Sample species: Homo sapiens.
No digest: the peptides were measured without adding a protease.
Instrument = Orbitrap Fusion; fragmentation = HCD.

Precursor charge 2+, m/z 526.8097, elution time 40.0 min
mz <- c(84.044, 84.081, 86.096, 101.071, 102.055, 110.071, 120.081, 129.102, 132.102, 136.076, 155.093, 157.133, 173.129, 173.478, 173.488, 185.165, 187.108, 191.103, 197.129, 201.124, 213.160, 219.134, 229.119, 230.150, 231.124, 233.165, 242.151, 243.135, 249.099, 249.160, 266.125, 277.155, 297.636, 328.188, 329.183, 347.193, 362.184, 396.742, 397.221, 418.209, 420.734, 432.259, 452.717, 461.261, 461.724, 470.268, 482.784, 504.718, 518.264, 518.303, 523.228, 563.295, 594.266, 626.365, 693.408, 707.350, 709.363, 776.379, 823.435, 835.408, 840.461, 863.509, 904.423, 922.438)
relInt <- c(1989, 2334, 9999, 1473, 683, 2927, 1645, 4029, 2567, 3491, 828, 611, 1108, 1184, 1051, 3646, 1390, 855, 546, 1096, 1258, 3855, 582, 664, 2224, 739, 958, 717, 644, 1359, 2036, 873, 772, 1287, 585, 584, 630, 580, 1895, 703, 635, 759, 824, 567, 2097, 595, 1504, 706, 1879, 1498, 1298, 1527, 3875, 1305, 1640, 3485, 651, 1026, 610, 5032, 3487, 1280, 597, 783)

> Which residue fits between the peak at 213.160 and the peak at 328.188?
The spacing comes out at 115.028. That corresponds to aspartate (D), residue mass 115.027.

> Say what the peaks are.
132.102  y1
397.221  y3
626.365  y5
840.461  y7
420.734  y7 2+
213.160  b2
328.188  b3
461.261  b8 2+
242.151  y2-H2O
243.135  y2-NH3
823.435  y7-NH3
185.165  a2
84.044  imm(Q-NH3)
84.081  imm(K-NH3)
86.096  imm(L/I)
101.071  imm(Q)
110.071  imm(H)

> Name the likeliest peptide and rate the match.
  VLDVTKHQL (high)